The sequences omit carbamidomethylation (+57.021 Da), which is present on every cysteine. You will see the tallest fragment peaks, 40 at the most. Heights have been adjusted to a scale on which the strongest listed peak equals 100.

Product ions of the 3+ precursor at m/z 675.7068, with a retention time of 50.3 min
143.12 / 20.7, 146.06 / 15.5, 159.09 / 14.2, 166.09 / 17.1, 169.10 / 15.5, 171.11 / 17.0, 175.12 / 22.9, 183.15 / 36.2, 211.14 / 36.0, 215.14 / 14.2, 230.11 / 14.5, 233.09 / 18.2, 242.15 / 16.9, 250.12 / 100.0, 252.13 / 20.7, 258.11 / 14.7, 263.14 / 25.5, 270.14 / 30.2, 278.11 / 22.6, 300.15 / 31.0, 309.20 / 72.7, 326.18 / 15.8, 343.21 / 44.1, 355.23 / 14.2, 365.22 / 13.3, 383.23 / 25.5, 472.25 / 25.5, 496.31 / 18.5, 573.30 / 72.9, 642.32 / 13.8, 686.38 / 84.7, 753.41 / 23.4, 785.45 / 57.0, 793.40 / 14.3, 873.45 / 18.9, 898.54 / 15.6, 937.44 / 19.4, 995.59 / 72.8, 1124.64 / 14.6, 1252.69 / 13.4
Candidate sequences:
- NYPATIIQEPLVLTEPAR (99%)
Calculated monoisotopic mass: 2024.0942 Da
Explained intensity: 72%
Bonds covered: 11 of 17
Observed mass: 2024.099 Da
Peak identities: y1 +R at 175.12, y3 +PA at 343.21, y4 +E at 472.25, y5 +T at 573.30, y6 +L at 686.38, y7 +V at 785.45, y8 +L at 898.54, y9 +P at 995.59, y10 +E at 1124.64, y11 +Q at 1252.69, b2 +NY at 278.11, y3-NH3 at 326.18, b6-H2O at 642.32, a2 at 250.12, int PA at 169.10, int PL-CO at 183.15, int PL at 211.14, int TI at 215.14, int QE-CO at 230.11, int IQ at 242.15, int PAT-H2O at 252.13, int QE at 258.11, int PAT at 270.14, int IIQ at 355.23, int PATI at 383.23, int PATII at 496.31

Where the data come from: Sample conditions: genotype: wild type; material: liver. Peptides were generated by digestion with trypsin. Note that fragmentation was by HCD.